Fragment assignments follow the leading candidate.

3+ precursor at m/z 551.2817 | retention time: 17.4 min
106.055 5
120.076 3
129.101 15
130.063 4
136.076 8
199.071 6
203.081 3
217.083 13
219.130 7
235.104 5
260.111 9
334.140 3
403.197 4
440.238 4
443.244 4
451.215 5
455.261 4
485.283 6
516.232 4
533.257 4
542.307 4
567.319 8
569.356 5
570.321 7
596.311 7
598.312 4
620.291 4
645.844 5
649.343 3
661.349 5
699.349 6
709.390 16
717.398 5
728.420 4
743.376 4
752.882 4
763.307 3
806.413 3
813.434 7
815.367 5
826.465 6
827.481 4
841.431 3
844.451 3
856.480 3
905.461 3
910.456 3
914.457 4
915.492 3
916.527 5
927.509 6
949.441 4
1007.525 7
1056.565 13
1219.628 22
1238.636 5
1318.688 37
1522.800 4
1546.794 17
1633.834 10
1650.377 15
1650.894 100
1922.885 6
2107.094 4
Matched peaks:
596.311  y5
728.420  b6
856.480  b8 +AG
927.509  b9 +A
1056.565  b10 +E
1219.628  b11 +Y
1318.688  b12 +V
709.390  b13++ +V
1546.794  b14 +E
217.083  y2-H2O
455.261  b9-H2O++
136.076  Imm-Y
First choice: KIKWGDAGAEYVVES
Conf.: almost certain, 99%
Chemical formula: C75H114N18O24
Monoisotopic mass: 1650.8253 Da
Mass error: -1.2 ppm
Intensity explained: 29%
Bond coverage: 8 of 14
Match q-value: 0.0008
Organism: Homo sapiens

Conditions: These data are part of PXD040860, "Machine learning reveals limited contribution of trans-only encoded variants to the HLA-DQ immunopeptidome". The sample derives from Homo sapiens. The peptides under study were measured in the absence of a protease digestion step. The instrument used was TripleTOF 5600.